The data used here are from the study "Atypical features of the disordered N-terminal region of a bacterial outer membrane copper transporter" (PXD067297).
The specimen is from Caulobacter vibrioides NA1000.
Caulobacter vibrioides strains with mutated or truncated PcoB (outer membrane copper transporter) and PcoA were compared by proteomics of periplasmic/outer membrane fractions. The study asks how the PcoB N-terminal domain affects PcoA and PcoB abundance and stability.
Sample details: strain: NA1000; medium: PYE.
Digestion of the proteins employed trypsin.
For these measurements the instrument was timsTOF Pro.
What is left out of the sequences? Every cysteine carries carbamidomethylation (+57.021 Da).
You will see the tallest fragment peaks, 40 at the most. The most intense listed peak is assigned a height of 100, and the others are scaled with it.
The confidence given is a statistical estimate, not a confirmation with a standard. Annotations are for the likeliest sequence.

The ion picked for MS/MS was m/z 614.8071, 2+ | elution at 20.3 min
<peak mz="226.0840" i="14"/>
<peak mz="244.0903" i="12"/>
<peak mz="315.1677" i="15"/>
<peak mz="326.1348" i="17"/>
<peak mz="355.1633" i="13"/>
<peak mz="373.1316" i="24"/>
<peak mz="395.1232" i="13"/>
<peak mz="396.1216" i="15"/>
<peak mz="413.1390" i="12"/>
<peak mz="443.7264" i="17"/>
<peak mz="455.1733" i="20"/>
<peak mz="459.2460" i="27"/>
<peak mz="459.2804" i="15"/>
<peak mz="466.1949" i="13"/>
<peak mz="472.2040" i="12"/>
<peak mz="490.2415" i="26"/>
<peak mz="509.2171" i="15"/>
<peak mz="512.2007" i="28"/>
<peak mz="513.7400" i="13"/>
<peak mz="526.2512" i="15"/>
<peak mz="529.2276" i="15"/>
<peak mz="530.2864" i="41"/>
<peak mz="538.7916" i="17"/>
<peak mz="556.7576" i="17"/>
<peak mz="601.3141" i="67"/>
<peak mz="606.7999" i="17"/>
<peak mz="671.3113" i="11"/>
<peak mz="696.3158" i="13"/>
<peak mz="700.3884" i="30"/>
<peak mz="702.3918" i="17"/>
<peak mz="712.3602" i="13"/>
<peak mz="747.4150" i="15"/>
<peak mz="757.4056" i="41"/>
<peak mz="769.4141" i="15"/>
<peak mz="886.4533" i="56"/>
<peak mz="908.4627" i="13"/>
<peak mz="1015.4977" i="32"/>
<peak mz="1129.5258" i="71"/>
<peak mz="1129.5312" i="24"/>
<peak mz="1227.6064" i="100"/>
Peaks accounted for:
459.2460  y3
530.2864  y4
601.3141  y5
700.3884  y6
757.4056  y7
886.4533  y8
443.7264  y8^2
1015.4977  y9
1129.5312  y10
472.2040  b4
529.2276  b5
556.7576  y10-NH3^2
326.1348  b3-NH3
455.1733  b4-NH3
512.2007  b5-NH3
315.1677  a3
226.0840  internal NE-H2O
244.0903  internal NE
Top candidate: VNEEGVAAHFR
P(correct): 99%
Modifications: none
Formula: C53H81N17O17
Calculated monoisotopic mass: 1227.5996 Da
Precursor error: +0.0 ppm
Explained intensity: 50%
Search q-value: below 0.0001
From protein: GTP pyrophosphokinase rsh (spoT, A0A0H3C9W6)
Precursor neutral mass: 1227.600 Da